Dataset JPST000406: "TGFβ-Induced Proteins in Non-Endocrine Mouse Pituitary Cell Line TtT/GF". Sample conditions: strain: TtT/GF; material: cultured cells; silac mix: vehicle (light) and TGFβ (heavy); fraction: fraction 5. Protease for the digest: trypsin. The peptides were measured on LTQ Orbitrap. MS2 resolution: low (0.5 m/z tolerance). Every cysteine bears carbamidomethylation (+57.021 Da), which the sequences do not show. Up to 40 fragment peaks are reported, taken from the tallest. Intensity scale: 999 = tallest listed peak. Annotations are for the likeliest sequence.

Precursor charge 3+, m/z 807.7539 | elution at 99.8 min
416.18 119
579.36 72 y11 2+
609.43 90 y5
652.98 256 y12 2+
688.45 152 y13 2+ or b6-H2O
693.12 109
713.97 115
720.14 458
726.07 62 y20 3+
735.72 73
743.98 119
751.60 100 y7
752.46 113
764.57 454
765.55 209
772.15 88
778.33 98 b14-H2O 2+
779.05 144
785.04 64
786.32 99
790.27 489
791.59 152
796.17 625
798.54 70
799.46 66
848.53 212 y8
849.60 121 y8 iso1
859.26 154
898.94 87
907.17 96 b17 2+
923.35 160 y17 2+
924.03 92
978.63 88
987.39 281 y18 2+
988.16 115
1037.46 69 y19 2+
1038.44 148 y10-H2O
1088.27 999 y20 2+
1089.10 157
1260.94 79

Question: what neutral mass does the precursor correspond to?
The m/z less the proton mass (1.00728), all multiplied by 3, is 2420.240 Da.

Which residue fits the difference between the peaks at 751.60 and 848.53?
They sit 96.93 apart, and that matches proline (P) (residue mass 97.05).

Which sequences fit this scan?
VFTTQELVQAFTHAPAALEADR(+6.02)
Confidence: 0.99
Also possible: none

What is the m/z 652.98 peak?
The peak at m/z 652.98 is assigned to y12 2+, which represents the last 12 residues (FTHAPAALEADR), charge 2+.